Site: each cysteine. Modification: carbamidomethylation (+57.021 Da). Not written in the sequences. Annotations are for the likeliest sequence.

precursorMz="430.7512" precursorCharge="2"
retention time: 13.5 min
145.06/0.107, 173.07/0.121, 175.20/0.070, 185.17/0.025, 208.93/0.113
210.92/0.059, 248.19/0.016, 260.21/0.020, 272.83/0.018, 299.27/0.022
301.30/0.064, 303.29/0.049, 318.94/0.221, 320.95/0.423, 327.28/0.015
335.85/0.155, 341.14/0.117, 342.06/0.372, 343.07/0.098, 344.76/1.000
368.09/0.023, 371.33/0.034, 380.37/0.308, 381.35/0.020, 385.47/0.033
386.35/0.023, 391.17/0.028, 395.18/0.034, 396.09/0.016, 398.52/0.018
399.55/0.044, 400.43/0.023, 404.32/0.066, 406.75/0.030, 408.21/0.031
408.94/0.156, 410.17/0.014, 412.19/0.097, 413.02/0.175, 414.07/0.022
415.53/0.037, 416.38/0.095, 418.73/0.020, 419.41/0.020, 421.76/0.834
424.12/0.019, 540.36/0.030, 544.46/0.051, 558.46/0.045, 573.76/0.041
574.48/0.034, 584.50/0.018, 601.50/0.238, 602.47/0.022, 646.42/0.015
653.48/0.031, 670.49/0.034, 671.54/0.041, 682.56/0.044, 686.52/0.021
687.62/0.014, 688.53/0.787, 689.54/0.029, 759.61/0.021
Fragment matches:
y1 175.20
y2 303.29
y3 416.38
y4 544.46
y5 601.50
y5++ 301.30
y6 688.53
y6++ 344.76
y7 759.61
y7++ 380.37
b2 173.07
b3 260.21
b6 558.46
b7 686.52
y6-H2O 670.49
y6-NH3 671.54
y6-H2O++ 335.85
b4-H2O 299.27
b6-H2O 540.36
a2 145.06
parent-H2O++ 421.76
y5 13C 602.47
y6 13C 689.54
Ranking:
  TASGQLKR	99%
PTMs: none | Chemical formula: C35H65N13O12 | Calculated mass: 859.4876 Da | Precursor error: +0.3 ppm | Bonds covered: 7 of 7 | Neutral mass: 859.488 Da | Order not shown by the fragments: none

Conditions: Sample source (organism): Staphylococcus aureus subsp. aureus str. Newman. The proteins were cleaved with trypsin. The technique used to fragment the peptides was CID. Expect fragment mass errors of up to 0.5 m/z.